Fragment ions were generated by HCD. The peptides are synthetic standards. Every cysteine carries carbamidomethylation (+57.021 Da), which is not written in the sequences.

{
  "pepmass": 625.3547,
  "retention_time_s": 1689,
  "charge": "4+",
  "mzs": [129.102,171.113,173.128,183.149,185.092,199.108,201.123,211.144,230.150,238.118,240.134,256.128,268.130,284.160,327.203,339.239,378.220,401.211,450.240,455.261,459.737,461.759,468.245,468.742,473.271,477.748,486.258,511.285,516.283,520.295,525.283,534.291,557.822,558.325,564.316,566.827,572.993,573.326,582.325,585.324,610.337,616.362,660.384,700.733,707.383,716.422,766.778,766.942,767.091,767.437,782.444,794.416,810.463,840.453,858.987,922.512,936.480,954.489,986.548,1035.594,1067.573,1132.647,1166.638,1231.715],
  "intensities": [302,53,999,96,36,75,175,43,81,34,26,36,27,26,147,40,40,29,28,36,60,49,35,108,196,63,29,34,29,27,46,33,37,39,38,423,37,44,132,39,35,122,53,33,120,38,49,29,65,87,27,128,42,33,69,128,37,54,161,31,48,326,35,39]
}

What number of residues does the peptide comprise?
It has 24 residues.

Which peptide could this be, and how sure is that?
SLPTKPSAPSTSIVPIKSPHPTQK, firm, 99%

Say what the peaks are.
y1-H2O (129.102), int. PT-CO (171.113), a2 (173.128), int. LP-CO (183.149), int. PS (185.092), int. PT (199.108), b2 (201.123), int. LP (211.144), int. TK (230.150), int. PSA-H2O (238.118), int. PSA (256.128), int. PTK (327.203), int. PIK (339.239), y10+++ (378.220), y4-H2O (455.261), y8++ (461.759), y4 (473.271), int. PSTSI (486.258), int. PTKPS (511.285), b11-H2O++ (525.283), b11++ (534.291), y10-H2O++ (557.822), y10-H2O++ isotope (558.325), y10++ (566.827), y16+++ (572.993), y16+++ isotope (573.326), int. PTKPSA (582.325), int. PSTSIV (585.324), y5 (610.337), y11++ (616.362), int. PIKSPH (660.384), y20+++ (700.733), y6 (707.383), y13++ (716.422), y14++ (766.942), b8 (782.444), y7 (794.416), y15++ (810.463), y16++ (858.987), y8 (922.512), y19++ (986.548), y9 (1035.594), b11 (1067.573), y10 (1132.647), y11 (1231.715)

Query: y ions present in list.
y4, y5, y6, y7, y8, y9, y10, y11, y13, y14, y15, y16, y19 and y20.

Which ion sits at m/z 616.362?
The peak at m/z 616.362 is assigned to y11++, which represents the last 11 residues (VPIKSPHPTQK), charge 2+.